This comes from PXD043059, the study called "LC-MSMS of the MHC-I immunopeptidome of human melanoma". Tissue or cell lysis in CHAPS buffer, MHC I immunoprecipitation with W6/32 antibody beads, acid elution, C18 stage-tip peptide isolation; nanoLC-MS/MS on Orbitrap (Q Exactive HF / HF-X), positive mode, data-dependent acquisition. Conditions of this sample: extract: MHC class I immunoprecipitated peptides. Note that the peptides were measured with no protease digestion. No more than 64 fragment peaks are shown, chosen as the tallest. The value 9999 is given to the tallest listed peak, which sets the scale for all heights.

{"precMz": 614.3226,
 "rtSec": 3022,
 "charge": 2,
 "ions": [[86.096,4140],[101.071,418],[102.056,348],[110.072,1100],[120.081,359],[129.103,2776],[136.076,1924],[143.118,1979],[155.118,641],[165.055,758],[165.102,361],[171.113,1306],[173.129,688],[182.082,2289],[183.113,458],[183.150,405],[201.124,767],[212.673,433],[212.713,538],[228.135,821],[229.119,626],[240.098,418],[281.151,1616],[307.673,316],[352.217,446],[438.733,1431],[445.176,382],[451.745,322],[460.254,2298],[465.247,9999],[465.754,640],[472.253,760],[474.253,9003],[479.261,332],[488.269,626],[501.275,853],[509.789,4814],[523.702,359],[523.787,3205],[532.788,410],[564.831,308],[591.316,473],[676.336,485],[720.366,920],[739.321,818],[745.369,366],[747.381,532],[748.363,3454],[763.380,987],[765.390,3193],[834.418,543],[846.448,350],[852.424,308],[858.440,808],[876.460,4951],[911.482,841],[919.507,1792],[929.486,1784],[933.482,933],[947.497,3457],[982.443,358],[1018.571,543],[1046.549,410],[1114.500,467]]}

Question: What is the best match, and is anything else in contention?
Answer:
1. LSDRFEKAVY (confident, 99%)

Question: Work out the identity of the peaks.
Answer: [(182.082, "y1 +Y"), (281.151, "y2 +V"), (201.124, "b2 +LS"), (472.253, "b4 +DR"), (748.363, "b6 +FE"), (876.460, "b7 +K"), (438.733, "b7^2"), (947.497, "b8 +A"), (474.253, "b8^2"), (523.787, "b9^2 +V"), (591.316, "y5-H2O"), (183.113, "b2-H2O"), (929.486, "b8-H2O"), (465.247, "b8-H2O^2"), (173.129, "a2"), (720.366, "a6"), (919.507, "a8"), (143.118, "AV-CO internal"), (171.113, "AV internal"), (86.096, "imm L/I"), (102.056, "imm E"), (120.081, "imm F"), (136.076, "imm Y")]

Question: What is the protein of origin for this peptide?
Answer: AF4/FMR2 family member 4 (AFF4, Q9UHB7), residues 932 to 941.